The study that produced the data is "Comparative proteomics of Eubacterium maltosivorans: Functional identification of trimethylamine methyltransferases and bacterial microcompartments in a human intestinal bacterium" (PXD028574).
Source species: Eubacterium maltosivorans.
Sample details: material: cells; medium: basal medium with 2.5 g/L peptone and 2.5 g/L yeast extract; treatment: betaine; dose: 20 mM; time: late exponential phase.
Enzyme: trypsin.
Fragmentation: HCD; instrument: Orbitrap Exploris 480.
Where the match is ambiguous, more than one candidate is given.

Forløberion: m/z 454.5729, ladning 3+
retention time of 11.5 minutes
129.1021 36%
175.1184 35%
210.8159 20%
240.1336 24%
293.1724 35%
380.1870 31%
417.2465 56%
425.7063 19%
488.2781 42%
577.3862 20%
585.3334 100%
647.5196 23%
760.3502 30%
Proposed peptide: QYIEKDPALER 90%
PTMs: none; Calculated monoisotopic mass: 1360.6987 Da; Backbone bonds with an ion: 4 of 10; From protein: Chaperone protein ClpB (clpB, A0A4P9C3N4); Position in protein: 326-336; Protein's organism: Eubacterium maltosivorans; Precursor neutral mass: 1360.697 Da
Fragment ions:
129.1021 36% (?)
175.1184 35% (y1)
210.8159 20% (?)
240.1336 24% (?)
293.1724 35% (y5 2+)
380.1870 31% (b6-H2O 2+)
417.2465 56% (y3)
425.7063 19% (?)
488.2781 42% (y4)
577.3862 20% (?)
585.3334 100% (y5)
647.5196 23% (?)
760.3502 30% (b6-NH3)